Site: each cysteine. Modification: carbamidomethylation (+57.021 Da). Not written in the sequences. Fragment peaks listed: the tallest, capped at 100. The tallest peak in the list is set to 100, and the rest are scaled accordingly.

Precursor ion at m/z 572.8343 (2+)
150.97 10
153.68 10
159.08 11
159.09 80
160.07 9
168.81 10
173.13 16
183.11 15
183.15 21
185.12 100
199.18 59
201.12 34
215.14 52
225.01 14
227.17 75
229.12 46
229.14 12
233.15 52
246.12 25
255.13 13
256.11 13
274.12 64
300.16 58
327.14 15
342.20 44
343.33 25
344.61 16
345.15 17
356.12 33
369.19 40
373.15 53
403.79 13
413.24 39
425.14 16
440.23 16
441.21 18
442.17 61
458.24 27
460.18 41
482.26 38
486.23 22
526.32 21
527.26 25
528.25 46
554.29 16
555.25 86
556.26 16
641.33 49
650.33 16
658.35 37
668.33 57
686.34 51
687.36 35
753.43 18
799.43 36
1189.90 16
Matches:
* ISWADLLLLT - firm
Modifications: none
Molecular formula: C55H89N11O15
Mass error: +0.1 ppm
Matched intensity: 44%
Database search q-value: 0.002
Taxon: Madurella mycetomatis
Specificity: one end was not made by the enzyme
Order not shown by the fragments: I1-S2, W3-A4, D5-L6, L9-T10
Annotation: 159.09 immonium W | 173.13 a2 | 183.11 b2-H2O | 201.12 b2 | 215.14 y2-H2O | 233.15 y2 | 300.16 int. ADL | 327.14 int. SWA-H2O | 342.20 int. DLL | 345.15 int. SWA | 369.19 b3-H2O | 373.15 int. WAD | 440.23 b4-H2O | 458.24 b4 | 460.18 int. SWAD | 486.23 int. WADL | 555.25 b5-H2O | 668.33 b6-H2O | 686.34 b6 | 799.43 b7

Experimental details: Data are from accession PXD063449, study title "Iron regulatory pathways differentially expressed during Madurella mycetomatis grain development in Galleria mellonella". Sample source (organism): Madurella mycetomatis. Sample details: strain: MM55; material: mycelia; treatment: iron limitation; time: 7 days; medium: iron-deplete yeast nitrogen base with glucose and glutamine, pH 6.5; extract: SDS lysate, FASP tryptic digest. Proteolysis was carried out with trypsin. Mass spectrometer Q Exactive, fragmentation HCD.